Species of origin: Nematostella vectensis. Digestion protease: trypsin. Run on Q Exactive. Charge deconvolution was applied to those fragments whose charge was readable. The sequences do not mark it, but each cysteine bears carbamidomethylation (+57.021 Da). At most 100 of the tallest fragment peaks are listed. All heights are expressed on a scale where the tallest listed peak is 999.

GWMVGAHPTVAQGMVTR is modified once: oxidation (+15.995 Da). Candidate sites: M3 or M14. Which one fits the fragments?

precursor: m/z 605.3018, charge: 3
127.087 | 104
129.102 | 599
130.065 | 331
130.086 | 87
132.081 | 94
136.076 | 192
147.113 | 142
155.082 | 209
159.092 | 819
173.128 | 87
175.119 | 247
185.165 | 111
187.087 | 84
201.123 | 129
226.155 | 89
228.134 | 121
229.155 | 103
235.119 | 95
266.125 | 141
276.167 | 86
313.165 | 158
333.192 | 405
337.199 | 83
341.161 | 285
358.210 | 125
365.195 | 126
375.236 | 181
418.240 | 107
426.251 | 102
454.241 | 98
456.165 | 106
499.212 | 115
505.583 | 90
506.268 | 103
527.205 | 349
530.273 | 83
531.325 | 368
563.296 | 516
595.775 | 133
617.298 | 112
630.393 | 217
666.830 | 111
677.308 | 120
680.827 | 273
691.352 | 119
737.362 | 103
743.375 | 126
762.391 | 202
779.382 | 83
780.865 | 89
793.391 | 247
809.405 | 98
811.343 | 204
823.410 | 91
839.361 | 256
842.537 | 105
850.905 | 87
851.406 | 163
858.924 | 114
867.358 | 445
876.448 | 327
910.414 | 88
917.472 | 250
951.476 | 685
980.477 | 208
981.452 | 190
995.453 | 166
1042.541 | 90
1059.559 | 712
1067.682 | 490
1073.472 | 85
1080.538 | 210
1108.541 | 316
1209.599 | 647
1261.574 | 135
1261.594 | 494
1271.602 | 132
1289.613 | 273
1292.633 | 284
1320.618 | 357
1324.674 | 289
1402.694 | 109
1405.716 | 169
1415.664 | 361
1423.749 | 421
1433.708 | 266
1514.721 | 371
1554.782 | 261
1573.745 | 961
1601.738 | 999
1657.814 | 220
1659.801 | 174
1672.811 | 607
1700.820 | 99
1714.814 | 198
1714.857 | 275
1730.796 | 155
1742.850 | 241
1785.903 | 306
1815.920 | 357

The evidence from y5 at 563.296, y10 at 1059.559 and y14 at 1423.749 fits M3 and not M14. Modification site M3, peptide GWM[Oxidation]VGAHPTVAQGMVTR.

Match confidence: fairly confident, 95%
Fragment annotation:
y1 +R: 175.119
y2 +T: 276.167
y3 +V: 375.236
y4 +M: 506.268
y5 +G: 563.296
y6 +Q: 691.352
y7 +A: 762.391
y10 +PTV: 1059.559
y13 +GAH: 1324.674
y14 +V: 1423.749
y3-NH3: 358.210
y10-NH3: 1042.541
y14-H2O: 1405.716
b12-H2O++: 617.298
imm. W: 159.092